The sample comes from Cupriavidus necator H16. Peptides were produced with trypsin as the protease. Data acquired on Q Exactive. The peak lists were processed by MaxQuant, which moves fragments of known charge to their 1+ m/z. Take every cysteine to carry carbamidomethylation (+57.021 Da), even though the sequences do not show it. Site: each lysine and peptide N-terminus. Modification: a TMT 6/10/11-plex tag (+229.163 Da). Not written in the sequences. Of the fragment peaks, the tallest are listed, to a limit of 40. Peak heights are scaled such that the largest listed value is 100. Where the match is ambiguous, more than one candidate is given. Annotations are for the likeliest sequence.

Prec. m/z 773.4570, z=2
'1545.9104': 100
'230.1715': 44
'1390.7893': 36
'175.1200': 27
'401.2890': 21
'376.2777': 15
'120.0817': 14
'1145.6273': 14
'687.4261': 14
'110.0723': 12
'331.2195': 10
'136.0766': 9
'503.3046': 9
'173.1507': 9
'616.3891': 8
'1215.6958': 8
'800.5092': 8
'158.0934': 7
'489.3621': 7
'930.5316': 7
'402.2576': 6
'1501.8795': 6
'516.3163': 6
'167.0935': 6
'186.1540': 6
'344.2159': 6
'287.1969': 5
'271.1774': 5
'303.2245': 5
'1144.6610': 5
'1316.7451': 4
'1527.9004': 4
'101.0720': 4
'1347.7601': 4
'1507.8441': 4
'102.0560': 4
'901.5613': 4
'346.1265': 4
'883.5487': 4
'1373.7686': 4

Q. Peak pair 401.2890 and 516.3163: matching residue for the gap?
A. The match is aspartate (D): gap 115.0273, residue mass 115.0269.

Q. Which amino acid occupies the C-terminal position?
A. R (arginine).

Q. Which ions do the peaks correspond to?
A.
mz,ion
1545.91,prec
230.17,tag ion
175.12,y1
401.29,y3
1145.63,b9
687.43,b5
331.22,b1
503.30,b3
616.39,b4
1215.70,y11
800.51,b6
158.09,y1-NH3
930.53,y8
402.26,b2
516.32,y4
271.18,y2-NH3
303.22,a1
1144.66,y10
102.06,immonium E
901.56,b7
346.13,int. TED
883.55,b7-H2O

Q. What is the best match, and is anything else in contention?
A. TATLALTEDLIR, firm, 99%

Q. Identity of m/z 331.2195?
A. Assignment for m/z 331.2195: b1, i.e. the first residue (T), charge 1+.

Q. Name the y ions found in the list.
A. y1, y3, y4, y8, y10 and y11.

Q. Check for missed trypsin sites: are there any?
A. Zero missed sites.

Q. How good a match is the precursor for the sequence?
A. Calculation gives m/z 773.4561, hence an error of +1.2 ppm.